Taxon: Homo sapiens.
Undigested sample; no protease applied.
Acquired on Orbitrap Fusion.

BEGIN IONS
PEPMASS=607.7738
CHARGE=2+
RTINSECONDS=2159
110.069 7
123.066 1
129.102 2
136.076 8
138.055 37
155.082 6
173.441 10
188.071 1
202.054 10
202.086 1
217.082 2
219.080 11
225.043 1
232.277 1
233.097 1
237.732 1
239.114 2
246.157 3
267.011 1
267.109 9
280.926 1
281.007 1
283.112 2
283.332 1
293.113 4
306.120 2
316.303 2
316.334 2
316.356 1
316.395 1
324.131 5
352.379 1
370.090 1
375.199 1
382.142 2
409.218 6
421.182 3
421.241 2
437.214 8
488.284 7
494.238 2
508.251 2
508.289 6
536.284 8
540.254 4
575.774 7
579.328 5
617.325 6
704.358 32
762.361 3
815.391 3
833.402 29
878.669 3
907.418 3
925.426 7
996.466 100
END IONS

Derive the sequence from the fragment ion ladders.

Precursor m/z 607.7738 at 2+ works out to 1213.533 Da neutral mass.

The y-ion series, read from the C-terminus, with a start of 19.018 (water plus a proton):
y2 246.157: +227.139 = possibly A + R, or L/I + N, or Q + V
y3 375.199: +129.042 = E
y4 488.284: +113.085 = L/I
y5 617.325: +129.041 = E
y6 704.358: +87.033 = S
y7 833.402: +129.044 = E
y8 996.466: +163.064 = Y
The whole peptide (MH+) lies 218.07 above the last y ion, matching possibly A + M(+15.99), or M + S

b series, reading in from the N-terminus, initial value a proton (1.007):
b2 219.080: +218.073 = possibly A + M(+15.99), or M + S
b3 382.142: +163.062 = Y

Sequence with mass gaps: <218.073>YESELE<227.139>. Read L as L or I.

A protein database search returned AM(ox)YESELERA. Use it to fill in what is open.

218.073: AM(ox), 218.073 by calculation
227.139: RA, 227.138 by calculation
The peptide's calculated mass is 1213.529 Da.

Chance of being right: 0.99
Peak labels: 136.076 is immonium Y, 155.082 is b2-64, 217.082 is internal ES, 219.080 is b2, 246.157 is y2, 293.113 is internal YE, 375.199 is y3, 382.142 is b3, 488.284 is y4, 575.774 is p-64(2+), 617.325 is y5, 704.358 is y6, 815.391 is y7-18, 833.402 is y7, 996.466 is y8